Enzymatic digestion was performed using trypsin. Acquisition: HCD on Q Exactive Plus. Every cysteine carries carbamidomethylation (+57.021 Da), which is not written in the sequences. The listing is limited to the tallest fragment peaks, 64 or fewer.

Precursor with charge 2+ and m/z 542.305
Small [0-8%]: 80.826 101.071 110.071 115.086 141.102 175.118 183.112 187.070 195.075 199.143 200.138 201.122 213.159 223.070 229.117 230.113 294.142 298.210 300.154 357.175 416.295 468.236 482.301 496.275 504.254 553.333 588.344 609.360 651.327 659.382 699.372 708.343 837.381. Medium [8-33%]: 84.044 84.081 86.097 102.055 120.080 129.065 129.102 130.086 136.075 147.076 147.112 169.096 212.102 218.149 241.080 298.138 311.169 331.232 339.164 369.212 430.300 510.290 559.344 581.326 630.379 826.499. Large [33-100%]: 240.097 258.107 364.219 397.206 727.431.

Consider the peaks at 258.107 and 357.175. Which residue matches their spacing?
The two peaks differ by 99.068; this matches valine (V), residue mass 99.068.

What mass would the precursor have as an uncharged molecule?
Take the m/z, subtract 1.00728, multiply what remains by 2, and you get 1082.595 Da.

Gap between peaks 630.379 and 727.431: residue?
The gap is 97.052, which matches proline (P), residue mass 97.053.

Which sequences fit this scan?
EQVPAEVIAK
How sure: 99%

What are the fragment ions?
| m/z | ion |
|---|---|
| 727.431 | y(7) |
| 240.097 | b(2)-18 |
| 258.107 | b(2) |
| 397.206 | int(VPAE) |
| 364.219 | y(7)(2+) |
| 298.138 | int(PAE) |
| 102.055 | a(1) |
| 86.097 | imm. L/I |
| 129.102 | y(1)-18 |
| 510.290 | int(PAEVI) |
| 84.044 | imm. E-18 |
| 147.112 | y(1) |
| 331.232 | y(3) |
| 826.499 | y(8) |
| 84.081 | imm. K-17 |
| 630.379 | y(6) |
| 241.080 | b(2)-17 |
| 169.096 | int(PA) |
| 218.149 | y(2) |
| 430.300 | y(4) |
| 581.326 | int(PAEVIA) |
| 339.164 | b(3)-18 |
| 559.344 | y(5) |
| 130.086 | y(1)-17 |
| 141.102 | int(PA-28) |
| 300.154 | int(AEV) |
| 213.159 | int(VI) |
| 357.175 | b(3) |
| 200.138 | y(2)-18 |
| 229.117 | int(EV) |
| 201.122 | y(2)-17 |
| 101.071 | imm. Q |
| 230.113 | a(2) |

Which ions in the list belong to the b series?
b2 and b3.

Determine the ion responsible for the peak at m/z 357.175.
It is b(3) at m/z 357.175: the first 3 residues (EQV), charge 1+.